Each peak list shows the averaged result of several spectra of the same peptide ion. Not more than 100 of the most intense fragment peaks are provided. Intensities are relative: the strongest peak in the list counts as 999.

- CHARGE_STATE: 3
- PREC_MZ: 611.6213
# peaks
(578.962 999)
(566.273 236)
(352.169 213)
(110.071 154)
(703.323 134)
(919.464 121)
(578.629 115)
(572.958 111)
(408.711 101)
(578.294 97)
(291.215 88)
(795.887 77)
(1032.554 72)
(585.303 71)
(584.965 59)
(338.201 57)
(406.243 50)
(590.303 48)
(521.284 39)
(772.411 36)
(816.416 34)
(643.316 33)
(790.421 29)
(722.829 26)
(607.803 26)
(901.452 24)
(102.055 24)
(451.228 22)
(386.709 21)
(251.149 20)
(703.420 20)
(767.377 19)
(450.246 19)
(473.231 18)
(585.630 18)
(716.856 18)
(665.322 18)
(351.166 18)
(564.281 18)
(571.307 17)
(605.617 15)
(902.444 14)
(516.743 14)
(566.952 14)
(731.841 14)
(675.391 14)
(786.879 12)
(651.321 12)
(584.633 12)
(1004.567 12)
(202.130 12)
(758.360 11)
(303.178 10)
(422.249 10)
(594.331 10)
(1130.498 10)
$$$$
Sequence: (itraq4)-GTFAS(ph)LSELHC(cam)DK(itraq4) - more likely than not, 75%; or (itraq4)-GTFASLS(ph)ELHC(cam)DK(itraq4) - less likely, 20%
Positional isomers that this scan does not fully resolve.
Labelled peaks (top candidate): imm E at 102.055 | imm H at 110.071 | b1 at 202.130 | int(LH) at 251.149 | y1 at 291.215 | b2 at 303.178 | y4++ at 352.169 | y2 at 406.243 | y5++ at 408.711 | a3 at 422.249 | b3 at 450.246 | y6++ at 473.231 | y7++ at 516.743 | b4 at 521.284 | y8-H2O++ at 564.281 | y3 at 566.273 | prec-H3PO4+++ at 578.962 | b10-H3PO4++ at 585.303 | b5-H3PO4 at 590.303 | prec-H2O+++ at 605.617 | y9-H3PO4++ at 607.803 | y10-H3PO4++ at 643.316 | b11-H3PO4++ at 665.322 | y4 at 703.323 | y11-H3PO4++ at 716.856 | b12-H3PO4++ at 722.829 | y12-H3PO4++ at 767.377 | b7-H3PO4 at 790.421 | y5 at 816.416 | b8-H3PO4 at 919.464 | b9-H3PO4 at 1032.554

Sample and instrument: Taxon: Mus musculus. Fragmentation method: HCD.